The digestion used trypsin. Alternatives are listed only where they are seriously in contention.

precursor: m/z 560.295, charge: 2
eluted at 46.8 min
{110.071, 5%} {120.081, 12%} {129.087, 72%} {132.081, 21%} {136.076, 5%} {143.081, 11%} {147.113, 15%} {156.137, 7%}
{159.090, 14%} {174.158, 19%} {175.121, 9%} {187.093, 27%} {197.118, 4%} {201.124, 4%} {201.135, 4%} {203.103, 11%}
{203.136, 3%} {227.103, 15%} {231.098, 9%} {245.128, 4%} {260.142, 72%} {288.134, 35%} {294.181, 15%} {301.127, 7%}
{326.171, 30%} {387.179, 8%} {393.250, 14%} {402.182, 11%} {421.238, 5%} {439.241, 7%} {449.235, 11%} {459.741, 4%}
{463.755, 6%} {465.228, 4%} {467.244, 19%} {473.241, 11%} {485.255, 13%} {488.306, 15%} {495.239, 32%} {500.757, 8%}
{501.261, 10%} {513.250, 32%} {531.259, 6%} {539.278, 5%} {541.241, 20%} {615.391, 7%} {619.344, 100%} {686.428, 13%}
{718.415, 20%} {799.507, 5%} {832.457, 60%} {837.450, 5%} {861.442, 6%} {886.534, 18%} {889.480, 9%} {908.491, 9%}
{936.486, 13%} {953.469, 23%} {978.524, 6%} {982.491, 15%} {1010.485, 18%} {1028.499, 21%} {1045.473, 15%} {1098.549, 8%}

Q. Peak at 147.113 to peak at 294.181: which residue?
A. The interval measures 147.068 and matches phenylalanine (F), residue mass 147.068.

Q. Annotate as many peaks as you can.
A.
* 147.11 = y1
* 294.18 = y2
* 393.25 = y3
* 619.34 = y5
* 718.42 = y6
* 832.46 = y7
* 288.13 = b2
* 402.18 = b3
* 501.26 = y8-17^2
* 260.14 = a2
* 326.17 = int(VPE)
* 473.24 = int(PEVF)
* 120.08 = imm. F
* 159.09 = imm. W

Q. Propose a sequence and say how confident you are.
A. TWNVPEVFK 0.99

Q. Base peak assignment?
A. The signal at m/z 619.344 corresponds to y5, namely the last 5 residues (PEVFK), charge 1+.

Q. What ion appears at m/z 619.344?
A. m/z 619.344: y5, the last 5 residues (PEVFK), charge 1+.